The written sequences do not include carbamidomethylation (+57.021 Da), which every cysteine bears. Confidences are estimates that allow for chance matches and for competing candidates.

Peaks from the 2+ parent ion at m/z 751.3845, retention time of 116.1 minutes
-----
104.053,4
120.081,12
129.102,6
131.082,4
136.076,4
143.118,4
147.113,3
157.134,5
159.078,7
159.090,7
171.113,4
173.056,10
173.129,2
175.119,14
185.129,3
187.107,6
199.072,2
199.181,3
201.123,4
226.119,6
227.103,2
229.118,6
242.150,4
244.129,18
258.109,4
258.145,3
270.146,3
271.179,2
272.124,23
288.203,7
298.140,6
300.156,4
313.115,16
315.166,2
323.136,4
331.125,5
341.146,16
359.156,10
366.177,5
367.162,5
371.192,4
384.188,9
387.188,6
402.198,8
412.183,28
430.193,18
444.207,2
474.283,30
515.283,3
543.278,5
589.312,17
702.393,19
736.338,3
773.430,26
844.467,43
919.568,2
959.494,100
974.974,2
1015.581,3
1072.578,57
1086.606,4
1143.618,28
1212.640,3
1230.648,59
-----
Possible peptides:
#1 DGVSAIDAAIDWLR (very strong)
Chemical formula: C66H104N18O22; Mass error: -1.9 ppm; Share of listed intensity explained: 83%; Bond coverage: 12 of 13; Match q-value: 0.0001; Residues the ladder does not order: D1-G2
Matched peaks: int(SA-CO) 131.082, int(AI-CO) 157.134, int(SA) 159.078, immonium W 159.090, b2 173.056, y1 175.119, int(AI) 185.129, int(VS) 187.107, int(ID-CO) 201.123, int(ID) 229.118, a3 244.129, int(DAA) 258.109, int(VSA) 258.145, y2-NH3 271.179, b3 272.124, y2 288.203, int(AID) 300.156, int(GVSA) 315.166, b4-H2O 341.146, b4 359.156, int(AIDA) 371.192, int(SAID) 387.188, a5 402.198, b5-H2O 412.183, b5 430.193, y3 474.283, a6 515.283, b6 543.278, y4 589.312, y5 702.393, y6 773.430, y7 844.467, y8 959.494, y9 1072.578, y10 1143.618, y11-H2O 1212.640, y11 1230.648

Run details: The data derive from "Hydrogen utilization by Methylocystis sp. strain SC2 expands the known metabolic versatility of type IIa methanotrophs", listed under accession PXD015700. The analysed material came from Methylocystis hydrogenophila. Conditions of this sample: strain: SC2; material: cells. Protease: trypsin. Data were collected on Q Exactive.